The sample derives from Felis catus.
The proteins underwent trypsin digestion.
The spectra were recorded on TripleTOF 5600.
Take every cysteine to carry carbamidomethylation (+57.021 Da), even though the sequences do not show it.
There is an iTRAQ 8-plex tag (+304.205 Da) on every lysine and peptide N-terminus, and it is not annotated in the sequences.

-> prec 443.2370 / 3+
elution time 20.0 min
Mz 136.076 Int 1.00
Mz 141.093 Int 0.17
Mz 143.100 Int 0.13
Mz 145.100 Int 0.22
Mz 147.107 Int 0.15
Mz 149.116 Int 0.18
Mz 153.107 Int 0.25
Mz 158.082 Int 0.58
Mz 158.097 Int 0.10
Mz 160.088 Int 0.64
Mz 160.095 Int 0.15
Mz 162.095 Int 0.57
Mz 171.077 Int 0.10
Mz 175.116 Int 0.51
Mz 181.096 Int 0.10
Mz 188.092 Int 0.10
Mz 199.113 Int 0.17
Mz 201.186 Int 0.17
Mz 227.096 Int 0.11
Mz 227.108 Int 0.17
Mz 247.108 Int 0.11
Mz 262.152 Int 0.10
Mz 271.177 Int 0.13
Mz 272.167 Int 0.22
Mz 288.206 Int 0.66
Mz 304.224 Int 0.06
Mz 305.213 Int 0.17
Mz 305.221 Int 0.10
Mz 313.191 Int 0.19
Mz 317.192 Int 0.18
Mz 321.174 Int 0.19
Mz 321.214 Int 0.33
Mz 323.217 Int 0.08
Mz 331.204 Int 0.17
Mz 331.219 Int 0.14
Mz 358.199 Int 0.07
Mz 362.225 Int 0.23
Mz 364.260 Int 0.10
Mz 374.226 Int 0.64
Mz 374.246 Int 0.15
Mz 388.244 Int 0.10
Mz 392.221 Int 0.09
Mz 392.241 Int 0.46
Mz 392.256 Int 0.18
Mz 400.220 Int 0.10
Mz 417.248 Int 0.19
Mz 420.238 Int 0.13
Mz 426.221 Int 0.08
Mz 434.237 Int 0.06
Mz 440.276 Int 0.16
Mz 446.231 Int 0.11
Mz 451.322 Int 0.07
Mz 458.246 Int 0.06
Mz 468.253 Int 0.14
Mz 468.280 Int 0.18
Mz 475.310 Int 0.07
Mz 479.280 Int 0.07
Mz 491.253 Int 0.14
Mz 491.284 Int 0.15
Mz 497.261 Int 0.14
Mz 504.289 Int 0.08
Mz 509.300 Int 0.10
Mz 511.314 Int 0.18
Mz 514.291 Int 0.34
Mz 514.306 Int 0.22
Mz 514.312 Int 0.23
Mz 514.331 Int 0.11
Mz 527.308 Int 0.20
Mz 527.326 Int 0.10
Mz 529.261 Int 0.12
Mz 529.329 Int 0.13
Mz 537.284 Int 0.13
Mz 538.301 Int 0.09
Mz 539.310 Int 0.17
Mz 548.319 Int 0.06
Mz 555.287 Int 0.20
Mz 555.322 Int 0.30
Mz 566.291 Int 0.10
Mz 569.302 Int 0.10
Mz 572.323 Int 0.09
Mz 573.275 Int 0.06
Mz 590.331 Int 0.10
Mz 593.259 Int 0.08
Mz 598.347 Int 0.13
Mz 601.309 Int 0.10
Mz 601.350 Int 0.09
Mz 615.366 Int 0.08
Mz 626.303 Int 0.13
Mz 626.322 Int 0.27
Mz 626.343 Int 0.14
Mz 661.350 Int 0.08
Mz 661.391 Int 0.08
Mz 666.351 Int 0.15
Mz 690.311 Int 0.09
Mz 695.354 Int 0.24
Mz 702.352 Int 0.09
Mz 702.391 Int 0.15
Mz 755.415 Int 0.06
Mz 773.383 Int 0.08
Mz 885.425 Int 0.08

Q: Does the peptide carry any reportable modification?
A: None.

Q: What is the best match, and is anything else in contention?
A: SYASTPELR, probability 90%

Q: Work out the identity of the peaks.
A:
ion	m/z
y1 +R	175.116
y2 +L	288.206
y3 +E	417.248
y4 +P	514.291
y6 +ST	702.391
b1 +S	392.241
b3 +YA	626.343
y2-NH3	271.177
y3-NH3	400.220
y7-H2O	755.415
b4-H2O	695.354
a2	527.308
a3	598.347
imm Y	136.076
intact tag	305.213

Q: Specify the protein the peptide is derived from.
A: Dedicator of cytokinesis 10 (DOCK10, A0ABI7YZS3), residues 1725 to 1733 (shared; other genes: 2).

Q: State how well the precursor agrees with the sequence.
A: Theoretical m/z 443.2435; mass error -14.6 ppm.

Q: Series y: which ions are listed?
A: y1, y2, y3, y4 and y6.